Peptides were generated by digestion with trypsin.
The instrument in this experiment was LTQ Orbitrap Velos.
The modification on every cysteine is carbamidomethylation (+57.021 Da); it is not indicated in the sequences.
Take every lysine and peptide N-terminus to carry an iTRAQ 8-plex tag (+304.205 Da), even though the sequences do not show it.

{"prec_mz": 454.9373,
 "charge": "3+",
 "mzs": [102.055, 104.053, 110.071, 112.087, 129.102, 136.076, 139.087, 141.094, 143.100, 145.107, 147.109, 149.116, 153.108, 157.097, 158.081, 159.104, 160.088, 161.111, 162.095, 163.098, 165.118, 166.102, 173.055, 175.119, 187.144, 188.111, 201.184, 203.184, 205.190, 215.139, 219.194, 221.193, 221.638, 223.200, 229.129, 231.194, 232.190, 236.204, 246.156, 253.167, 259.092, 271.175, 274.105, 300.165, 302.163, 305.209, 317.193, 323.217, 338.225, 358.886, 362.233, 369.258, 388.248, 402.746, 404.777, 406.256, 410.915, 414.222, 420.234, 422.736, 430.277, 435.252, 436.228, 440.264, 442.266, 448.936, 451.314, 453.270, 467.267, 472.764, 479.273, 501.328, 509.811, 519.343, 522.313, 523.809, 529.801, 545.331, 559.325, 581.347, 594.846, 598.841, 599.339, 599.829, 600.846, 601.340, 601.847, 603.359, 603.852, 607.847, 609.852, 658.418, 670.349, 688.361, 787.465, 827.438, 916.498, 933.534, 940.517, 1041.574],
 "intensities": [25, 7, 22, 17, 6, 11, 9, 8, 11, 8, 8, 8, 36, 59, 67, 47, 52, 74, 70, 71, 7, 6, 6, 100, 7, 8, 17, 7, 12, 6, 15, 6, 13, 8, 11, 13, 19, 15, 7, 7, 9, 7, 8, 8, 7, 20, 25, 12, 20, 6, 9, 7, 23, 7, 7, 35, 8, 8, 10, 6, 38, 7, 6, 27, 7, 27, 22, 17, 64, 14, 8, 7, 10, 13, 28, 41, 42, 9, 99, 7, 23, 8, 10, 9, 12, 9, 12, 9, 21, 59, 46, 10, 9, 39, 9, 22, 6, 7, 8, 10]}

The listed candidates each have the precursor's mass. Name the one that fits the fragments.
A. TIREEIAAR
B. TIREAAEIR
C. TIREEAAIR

The peptide is TIREEIAAR (A).

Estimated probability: 0.99
Assigned peaks:
175.119 → y1
246.156 → y2
317.193 → y3
430.277 → y4
559.325 → y5
688.361 → y6
422.736 → y7++
479.273 → y8++
406.256 → b1
519.343 → b2
338.225 → b3++
402.746 → b4++
933.534 → b5
467.267 → b5++
523.809 → b6++
594.846 → b8++
229.129 → y2-NH3
300.165 → y3-NH3
670.349 → y6-H2O
827.438 → y7-NH3
414.222 → y7-NH3++
940.517 → y8-NH3
501.328 → b2-H2O
658.418 → b3-NH3
787.465 → b4-NH3
916.498 → b5-NH3
448.936 → precursor-H2O+++
102.055 → immonium E
112.087 → immonium R-NH3